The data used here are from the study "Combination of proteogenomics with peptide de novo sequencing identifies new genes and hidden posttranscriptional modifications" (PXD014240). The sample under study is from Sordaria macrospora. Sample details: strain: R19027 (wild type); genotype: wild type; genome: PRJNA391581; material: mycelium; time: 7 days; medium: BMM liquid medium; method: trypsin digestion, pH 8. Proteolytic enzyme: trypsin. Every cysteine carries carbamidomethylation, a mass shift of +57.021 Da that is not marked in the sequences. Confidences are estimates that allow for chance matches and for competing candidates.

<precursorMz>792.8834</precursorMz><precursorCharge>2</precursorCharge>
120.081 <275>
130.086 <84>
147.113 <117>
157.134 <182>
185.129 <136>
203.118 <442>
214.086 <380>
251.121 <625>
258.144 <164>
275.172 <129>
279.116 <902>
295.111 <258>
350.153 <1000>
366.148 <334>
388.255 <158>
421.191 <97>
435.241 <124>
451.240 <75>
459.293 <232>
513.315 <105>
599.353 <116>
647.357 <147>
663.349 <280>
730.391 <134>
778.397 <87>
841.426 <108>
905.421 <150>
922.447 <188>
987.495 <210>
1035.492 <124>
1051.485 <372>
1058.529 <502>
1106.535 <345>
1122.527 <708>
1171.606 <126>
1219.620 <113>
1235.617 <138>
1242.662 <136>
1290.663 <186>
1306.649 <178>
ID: FMAIAEQM(+15.99)GMALQK, probability 55%; or FMAIAEQMGM(+15.99)ALQK, probability 45%
Protein match: 5-oxoprolinase (SMACR_03136, A0A8S8ZXX1); Location: 787-800; Organism: Sordaria macrospora
Fragment ions (best match):
imm. F: 120.081
y1-NH3: 130.086
y1: 147.113
int. AI-CO: 157.134
int. AI: 185.129
a2: 251.121
y2-NH3: 258.144
y2: 275.172
b2: 279.116
b3: 350.153
y3: 388.255
y4: 459.293
y6: 647.357
y7-CH4SO: 730.391
y8-NH3: 905.421
y8: 922.447
y9-CH4SO: 987.495
y9: 1051.485
y10-CH4SO: 1058.529
y10: 1122.527
y11-CH4SO: 1171.606
y11: 1235.617
y12: 1306.649